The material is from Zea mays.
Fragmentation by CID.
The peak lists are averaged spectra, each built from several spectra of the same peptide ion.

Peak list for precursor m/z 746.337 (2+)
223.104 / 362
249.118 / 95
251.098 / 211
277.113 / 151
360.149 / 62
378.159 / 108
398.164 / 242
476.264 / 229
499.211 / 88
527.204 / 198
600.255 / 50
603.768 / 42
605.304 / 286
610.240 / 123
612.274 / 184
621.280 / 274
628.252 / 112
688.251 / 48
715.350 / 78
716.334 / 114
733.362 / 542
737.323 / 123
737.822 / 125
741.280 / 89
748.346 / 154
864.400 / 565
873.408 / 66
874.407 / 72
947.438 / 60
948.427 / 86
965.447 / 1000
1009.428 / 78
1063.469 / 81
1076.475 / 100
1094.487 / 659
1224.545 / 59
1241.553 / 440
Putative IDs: {"SYFETMQESELK": "high"}
Molecular formula: C65H98N14O24S
Calculated mass: 1490.6599 Da
Peaks accounted for: 223.104: a2, 249.118: internal-FE-CO, 251.098: b2, 277.113: internal-FE, 360.149: internal-FET-H2O, 378.159: internal-FET, 398.164: b3, 476.264: y4, 499.211: a4, 527.204: b4, 600.255: a5, 605.304: y5, 610.240: b5-H2O, 612.274: y10-H2O^2, 621.280: y10^2, 628.252: b5, 715.350: y6-H2O, 716.334: y6-NH3, 733.362: y6, 737.323: precursor-H2O^2, 737.822: precursor-H2O^2+i, 741.280: b6-H2O, 864.400: y7, 947.438: y8-H2O, 948.427: y8-NH3, 965.447: y8, 1076.475: y9-H2O, 1094.487: y9, 1241.553: y10